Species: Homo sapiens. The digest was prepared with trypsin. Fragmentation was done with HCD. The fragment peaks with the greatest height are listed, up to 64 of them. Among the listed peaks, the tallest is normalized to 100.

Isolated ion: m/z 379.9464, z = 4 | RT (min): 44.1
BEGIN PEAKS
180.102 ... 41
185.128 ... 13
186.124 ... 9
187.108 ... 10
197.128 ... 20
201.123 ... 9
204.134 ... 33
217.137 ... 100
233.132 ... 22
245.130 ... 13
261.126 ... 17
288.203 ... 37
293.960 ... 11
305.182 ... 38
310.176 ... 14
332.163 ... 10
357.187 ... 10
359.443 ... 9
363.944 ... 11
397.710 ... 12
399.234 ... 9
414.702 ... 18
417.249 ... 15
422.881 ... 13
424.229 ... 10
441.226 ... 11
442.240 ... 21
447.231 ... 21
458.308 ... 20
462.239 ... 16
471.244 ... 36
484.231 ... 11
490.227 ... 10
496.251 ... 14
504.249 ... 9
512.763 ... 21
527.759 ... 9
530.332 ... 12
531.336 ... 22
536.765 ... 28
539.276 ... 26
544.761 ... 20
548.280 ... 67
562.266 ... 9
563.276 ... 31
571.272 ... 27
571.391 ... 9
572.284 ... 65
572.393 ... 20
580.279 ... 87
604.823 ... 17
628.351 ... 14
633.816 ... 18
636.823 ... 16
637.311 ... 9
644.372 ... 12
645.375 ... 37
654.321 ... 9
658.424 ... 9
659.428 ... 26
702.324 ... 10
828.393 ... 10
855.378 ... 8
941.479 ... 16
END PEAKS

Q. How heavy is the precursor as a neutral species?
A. Applying (m/z − 1.00728) × 4 yields 1515.756 Da.

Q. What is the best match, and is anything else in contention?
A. IMIAM(+15.99)LDRDHTGK (prob. 90%); IM(+15.99)IAMLDRDHTGK (prob. 5%)
Too few site-determining ions to place the modification firmly.

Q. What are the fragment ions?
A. {"186.124": "y2-H2O", "187.108": "y2-NH3", "204.134": "y2", "217.137": "a2", "245.130": "b2", "305.182": "y3", "332.163": "int(IAM(+15.99))", "357.187": "y6++", "363.944": "parent-CH4SO++++", "414.702": "y7++", "424.229": "y4-H2O", "442.240": "y4", "462.239": "y8-H2O++", "471.244": "y8++", "512.763": "y9-CH4SO++", "544.761": "y9++", "548.280": "y10-CH4SO++", "571.272": "y10-H2O++", "580.279": "y10++", "604.823": "y11-CH4SO++", "636.823": "y11++", "828.393": "y7", "941.479": "y8"}

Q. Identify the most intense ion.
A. At m/z 217.137: a2, corresponding to the first 2 residues (IM), charge 1+, minus CO.

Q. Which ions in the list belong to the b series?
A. b2.